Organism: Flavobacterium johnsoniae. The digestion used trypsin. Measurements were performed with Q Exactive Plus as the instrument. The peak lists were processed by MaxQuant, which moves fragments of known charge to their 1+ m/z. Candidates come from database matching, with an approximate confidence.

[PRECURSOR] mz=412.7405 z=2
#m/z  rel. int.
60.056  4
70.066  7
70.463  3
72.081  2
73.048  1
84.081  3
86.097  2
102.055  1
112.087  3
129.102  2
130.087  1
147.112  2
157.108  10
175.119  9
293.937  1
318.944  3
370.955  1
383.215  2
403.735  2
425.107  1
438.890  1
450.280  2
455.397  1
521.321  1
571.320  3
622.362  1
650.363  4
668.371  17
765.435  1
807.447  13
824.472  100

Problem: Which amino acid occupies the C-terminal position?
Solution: R = arginine.

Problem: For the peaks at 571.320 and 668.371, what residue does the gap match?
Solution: With a residue mass of 97.053, proline (P) matches the gap of 97.051.

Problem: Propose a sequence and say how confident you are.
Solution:
#1 RPPVAER: high, 99%

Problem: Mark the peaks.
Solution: 175.119 is y1 | 571.320 is y5 | 668.371 is y6 | 450.280 is b4 | 521.321 is b5 | 650.363 is b6 | 157.108 is y1-H2O | 622.362 is a6 | 403.735 is prec-H2O^2 | 824.472 is prec | 70.066 is immonium P | 72.081 is immonium V | 102.055 is immonium E | 112.087 is immonium R-NH3

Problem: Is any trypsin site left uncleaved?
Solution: Zero.

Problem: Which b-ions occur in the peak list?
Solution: b4, b5 and b6.

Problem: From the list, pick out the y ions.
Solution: y1, y5 and y6.